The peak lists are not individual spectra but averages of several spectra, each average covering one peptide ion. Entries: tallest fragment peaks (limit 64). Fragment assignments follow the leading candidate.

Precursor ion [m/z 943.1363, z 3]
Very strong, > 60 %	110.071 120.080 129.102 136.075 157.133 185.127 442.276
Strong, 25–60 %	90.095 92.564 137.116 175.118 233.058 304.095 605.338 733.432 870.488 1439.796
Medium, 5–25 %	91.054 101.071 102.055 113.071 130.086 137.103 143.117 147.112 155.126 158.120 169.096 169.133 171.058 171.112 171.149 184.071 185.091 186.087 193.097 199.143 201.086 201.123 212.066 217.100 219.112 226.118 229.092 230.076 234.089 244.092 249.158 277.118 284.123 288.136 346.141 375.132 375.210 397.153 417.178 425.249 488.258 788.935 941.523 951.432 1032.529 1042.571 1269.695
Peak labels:
imm Y: 136.075
a(2): 157.133
imm F: 120.080
y(4): 442.276
b(2): 185.127
imm H: 110.071
CEA internal: 304.095
y(5): 605.338
CE internal: 233.058
y(1): 175.118
y(13): 1439.796
y(6): 733.432
y(7): 870.488
NN internal: 229.092
y(8): 941.523
b(3): 288.136
y(19)++: 1032.529
b(4): 417.178
y(11): 1269.695
y(9): 1042.571
y(14)++: 788.935
EA internal: 201.086
GL-CO internal: 143.117
IC internal: 217.100
FE internal: 277.118
imm E: 102.055
AN internal: 186.087
GL internal: 171.112
y(4)-NH3: 425.249
ICE internal: 346.141
AF internal: 219.112
Top hit: AICEAFESANNTHGLNLTAHKYPGLR
Reliability: confident
Modified residues: none | Calculated mass: 2826.3871 Da | Backbone bonds with an ion: 14 of 25 | Protein match: Probable diguanylate cyclase DgcJ (dgcJ, P76237) | Residues: 82-107

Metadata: Biological source: Escherichia coli. Fragment ions were generated by HCD.